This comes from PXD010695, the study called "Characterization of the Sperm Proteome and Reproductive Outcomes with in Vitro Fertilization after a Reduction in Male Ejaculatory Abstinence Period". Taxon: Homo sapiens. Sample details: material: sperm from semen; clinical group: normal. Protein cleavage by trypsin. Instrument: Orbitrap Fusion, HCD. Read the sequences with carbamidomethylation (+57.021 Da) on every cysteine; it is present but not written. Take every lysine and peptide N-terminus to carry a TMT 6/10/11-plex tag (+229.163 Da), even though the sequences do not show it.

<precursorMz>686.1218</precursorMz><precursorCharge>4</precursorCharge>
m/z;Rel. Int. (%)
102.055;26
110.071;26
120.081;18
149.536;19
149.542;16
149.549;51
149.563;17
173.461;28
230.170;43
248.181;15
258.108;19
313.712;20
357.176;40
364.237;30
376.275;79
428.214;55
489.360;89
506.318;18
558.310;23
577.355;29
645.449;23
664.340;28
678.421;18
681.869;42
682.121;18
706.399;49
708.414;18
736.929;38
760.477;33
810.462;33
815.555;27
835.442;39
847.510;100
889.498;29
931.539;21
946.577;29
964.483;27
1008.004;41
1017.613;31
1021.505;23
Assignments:
* 102.055 = E immonium
* 110.071 = H immonium
* 120.081 = F immonium
* 230.170 = tag ion
* 313.712 = y3^2
* 364.237 = y4^2
* 376.275 = y1
* 489.360 = y2
* 506.318 = b2
* 577.355 = b3
* 681.869 = prec-NH3^4
* 682.121 = prec-NH3^4 iso1
* 706.399 = b4
* 708.414 = y8^2
* 736.929 = y9^2
* 810.462 = y10^2
* 835.442 = b5
* 889.498 = y12^2
* 964.483 = b6
* 1008.004 = b14^2
* 1021.505 = b7
Best candidate: YLAEEEGTFGDKTDTHLK
ID confidence: 0.99
Monoisotopic mass: 2740.4528 Da; Precursor mass error: +1.9 ppm; Explained intensity: 55%; Backbone bonds with an ion: 13 of 17; Taxon: Homo sapiens; Observed mass: 2740.458 Da